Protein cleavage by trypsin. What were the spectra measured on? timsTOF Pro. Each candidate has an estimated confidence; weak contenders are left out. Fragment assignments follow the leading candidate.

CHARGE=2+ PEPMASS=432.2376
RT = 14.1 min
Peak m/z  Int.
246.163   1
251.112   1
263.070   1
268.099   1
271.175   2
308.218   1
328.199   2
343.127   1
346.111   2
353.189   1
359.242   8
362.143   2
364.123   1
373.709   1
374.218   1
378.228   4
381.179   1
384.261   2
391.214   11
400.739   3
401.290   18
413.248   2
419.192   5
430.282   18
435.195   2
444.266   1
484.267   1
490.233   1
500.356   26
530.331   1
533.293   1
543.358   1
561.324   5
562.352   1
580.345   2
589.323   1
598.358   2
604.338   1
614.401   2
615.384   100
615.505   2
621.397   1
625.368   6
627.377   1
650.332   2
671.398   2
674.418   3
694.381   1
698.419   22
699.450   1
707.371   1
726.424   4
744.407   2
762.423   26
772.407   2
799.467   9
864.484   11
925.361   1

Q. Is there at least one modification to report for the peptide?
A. Yes. On the peptide: oxidation on M2.

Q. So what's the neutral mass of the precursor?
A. Neutral mass: 862.461 Da; formula: (m/z − 1.00728) × 2.

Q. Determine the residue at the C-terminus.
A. R (arginine).

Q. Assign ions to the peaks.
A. 401.290 is y3 +LIR, 500.356 is y4 +V, 615.384 is y5 +D, 762.423 is y6 +M(ox), 364.123 is b3 +TM(ox)D, 271.175 is y2-NH3, 384.261 is y3-NH3, 598.358 is y5-NH3, 744.407 is y6-H2O, 346.111 is b3-H2O, 263.070 is internal-M(ox)D, 362.143 is internal-M(ox)DV

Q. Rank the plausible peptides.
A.
#1 TM(ox)DVLIR, 99%

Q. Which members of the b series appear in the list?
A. b3.

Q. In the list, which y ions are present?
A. y3, y4, y5 and y6.

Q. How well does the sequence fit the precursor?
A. From the calculated m/z, 432.2364, an error of +2.8 ppm follows.